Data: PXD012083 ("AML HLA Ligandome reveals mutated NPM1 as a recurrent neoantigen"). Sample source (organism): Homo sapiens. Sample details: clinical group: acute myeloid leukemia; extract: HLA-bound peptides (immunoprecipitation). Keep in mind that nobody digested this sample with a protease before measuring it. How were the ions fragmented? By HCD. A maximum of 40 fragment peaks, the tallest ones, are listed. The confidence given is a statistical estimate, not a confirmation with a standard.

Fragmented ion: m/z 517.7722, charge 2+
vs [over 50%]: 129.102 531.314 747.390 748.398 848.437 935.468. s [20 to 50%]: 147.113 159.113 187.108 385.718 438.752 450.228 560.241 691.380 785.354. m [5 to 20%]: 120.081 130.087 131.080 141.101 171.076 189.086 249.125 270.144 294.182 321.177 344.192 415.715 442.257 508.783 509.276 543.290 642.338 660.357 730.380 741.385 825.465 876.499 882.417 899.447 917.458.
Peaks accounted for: 147.113 [y(1)+ +K] | 321.177 [y(3)+ +SS] | 531.314 [y(5)+ +PL] | 660.357 [y(6)+ +E] | 747.390 [y(7)+ +S] | 848.437 [y(8)+ +T] | 935.468 [y(9)+ +S] | 187.108 [b(2)+ +VS] | 129.102 [y(1)-H2O+] | 130.087 [y(1)-NH3+] | 415.715 [y(8)-H2O++] | 917.458 [y(9)-H2O+] | 270.144 [b(3)-H2O+] | 159.113 [a(2)+] | 171.076 [ST-H2O internal] | 189.086 [ST internal]
ID: VSTSEPLSSK
Reliability: very strong
Mods: none
Elemental formula: C43H75N11O18
Calculated monoisotopic mass: 1033.5292 Da
Precursor error: +0.7 ppm
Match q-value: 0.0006
Organism: Homo sapiens
Measured neutral mass: 1033.530 Da
Order not shown by the fragments: P6-L7
Probable co-eluting peptide: GTKGPSNVFK/2 at m/z 517.79, with 294.182 [y(2)+] | 344.192 [b(4)+] | 691.380 [y(6)+] | 741.385 [b(8)+] | 748.398 [y(7)+] | 876.499 [y(8)+]